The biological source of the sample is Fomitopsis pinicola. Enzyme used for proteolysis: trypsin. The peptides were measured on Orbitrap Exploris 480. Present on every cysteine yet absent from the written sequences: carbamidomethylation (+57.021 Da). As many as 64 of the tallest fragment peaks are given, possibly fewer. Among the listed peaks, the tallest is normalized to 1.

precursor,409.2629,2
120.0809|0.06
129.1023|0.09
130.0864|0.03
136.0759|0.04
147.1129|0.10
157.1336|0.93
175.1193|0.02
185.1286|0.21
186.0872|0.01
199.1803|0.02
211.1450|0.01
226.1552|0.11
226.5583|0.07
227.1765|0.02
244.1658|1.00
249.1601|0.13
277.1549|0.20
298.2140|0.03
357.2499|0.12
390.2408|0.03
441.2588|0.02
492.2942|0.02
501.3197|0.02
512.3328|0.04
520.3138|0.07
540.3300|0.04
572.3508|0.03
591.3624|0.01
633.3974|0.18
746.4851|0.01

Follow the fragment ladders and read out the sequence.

Precursor neutral mass is 816.511 Da (m/z 409.2629, charge state 2+).

y series, reading in from the C-terminus, initial value water plus a proton (19.018):
y1 147.1129: +128.0951 = K
y2 244.1658: +97.0529 = P
y3 357.2499: +113.0841 = L/I
y4 520.3138: +163.0639 = Y
y5 633.3974: +113.0836 = L/I
y6 746.4851: +113.0877 = L/I
MH+ minus the last y ion: 71.03 = A

b series read N-terminus first; origin at a proton (1.007):
b2 185.1286: +184.1213 = a mass that would fit A + L/I
b3 298.2140: +113.0854 = L/I

The peptide assignment is AILYIPK, for which the calculated mass is 816.511 Da. Note that the steps do not separate L from I.

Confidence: very high, 99%
What each peak is: 129.1023 is y1-H2O | 130.0864 is y1-NH3 | 136.0759 is imm(Y) | 147.1129 is y1 | 157.1336 is a2 | 185.1286 is b2 | 199.1803 is int(IL-CO) | 211.1450 is int(IP) | 226.1552 is y2-H2O | 227.1765 is int(IL) | 244.1658 is y2 | 249.1601 is int(LY-CO) | 277.1549 is int(LY) | 298.2140 is b3 | 357.2499 is y3 | 390.2408 is int(ILY) | 520.3138 is y4 | 633.3974 is y5 | 746.4851 is y6